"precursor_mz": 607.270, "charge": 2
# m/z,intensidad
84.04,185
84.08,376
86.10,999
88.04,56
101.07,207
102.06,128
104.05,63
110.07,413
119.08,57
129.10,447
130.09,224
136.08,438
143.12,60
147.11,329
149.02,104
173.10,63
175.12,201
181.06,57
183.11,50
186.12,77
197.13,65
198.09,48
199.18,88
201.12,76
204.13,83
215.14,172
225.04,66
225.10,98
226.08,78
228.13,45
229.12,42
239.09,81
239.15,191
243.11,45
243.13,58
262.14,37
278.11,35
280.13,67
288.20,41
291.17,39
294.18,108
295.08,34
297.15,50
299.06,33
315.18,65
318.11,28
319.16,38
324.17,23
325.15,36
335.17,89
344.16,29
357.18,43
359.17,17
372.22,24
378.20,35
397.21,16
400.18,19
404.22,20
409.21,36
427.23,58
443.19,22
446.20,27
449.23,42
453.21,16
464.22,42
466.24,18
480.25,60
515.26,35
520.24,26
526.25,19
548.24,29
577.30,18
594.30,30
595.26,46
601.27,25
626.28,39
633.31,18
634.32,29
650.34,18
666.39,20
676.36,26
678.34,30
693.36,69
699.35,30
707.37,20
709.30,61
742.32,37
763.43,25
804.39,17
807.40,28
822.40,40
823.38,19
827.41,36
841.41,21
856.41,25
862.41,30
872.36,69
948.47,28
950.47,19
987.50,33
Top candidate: QNVYNMEGMK [0.98]
Modifications: none
Formula: C50H80N14O17S2
Monoisotopic mass: 1212.5267 Da
Explained intensity: 36%
Backbone bonds with an ion: 7 of 9
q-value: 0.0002
Residues the ladder does not order: Q1-N2, G8-M9
Identified fragments: 129.10 y(1)-H2O; 136.08 Imm-Y; 84.08 Imm-K-NH3; 147.11 y(1); 130.09 y(1)-NH3; 101.07 a(1); 102.06 Imm-E; 225.10 b(2)-H2O; 335.17 y(3); 226.08 b(2)-NH3; 872.36 y(7); 104.05 Imm-M; 709.30 y(6); 595.26 y(5); 243.11 b(2); 464.22 y(4); 325.15 b(3)-NH3; 318.11 internal MEG; 446.20 y(4)-H2O; 601.27 b(5)-H2O; 324.17 b(3)-H2O

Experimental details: The specimen is from Schistosoma mansoni. The sample: material: male posterior third (back end); time: adult, 45 days after mouse infection; sex: male. The proteins had been digested by trypsin.